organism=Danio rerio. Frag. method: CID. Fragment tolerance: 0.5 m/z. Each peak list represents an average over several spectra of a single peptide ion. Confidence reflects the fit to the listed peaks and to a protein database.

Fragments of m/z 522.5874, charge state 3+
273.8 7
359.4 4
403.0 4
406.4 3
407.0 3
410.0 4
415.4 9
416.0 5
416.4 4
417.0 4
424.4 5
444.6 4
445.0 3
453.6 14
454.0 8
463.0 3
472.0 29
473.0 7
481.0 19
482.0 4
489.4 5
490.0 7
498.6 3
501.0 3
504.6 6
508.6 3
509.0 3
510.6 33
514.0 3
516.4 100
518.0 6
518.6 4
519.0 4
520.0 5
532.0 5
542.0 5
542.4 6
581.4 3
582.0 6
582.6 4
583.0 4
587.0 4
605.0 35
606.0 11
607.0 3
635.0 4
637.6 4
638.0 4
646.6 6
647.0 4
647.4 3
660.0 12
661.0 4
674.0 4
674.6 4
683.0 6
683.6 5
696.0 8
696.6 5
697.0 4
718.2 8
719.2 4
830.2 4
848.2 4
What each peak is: 403.0 is y_3 +EVR; 490.0 is y_4 +S; 605.0 is y_5 +D; 718.2 is y_6 +L; 453.6 is y_8 2+ +ST; 532.0 is b_5; 660.0 is b_6 +Q; 848.2 is b_8 +ST; 481.0 is b_9 2+ +L; 696.0 is b_13 2+; 415.4 is b_8-H2O 2+; 472.0 is y_4-H2O or b_9-H2O 2+; 516.4 is p-H2O 3+; 606.0 is y_5 iso1; 661.0 is b_6 iso1; 719.2 is y_6 iso1
Suggested sequence: VTEAMQSTLDSEVR, probability 0.99
Formula: C63H108N18O26S; Theoretical neutral mass: 1564.7403 Da; Matched intensity: 53%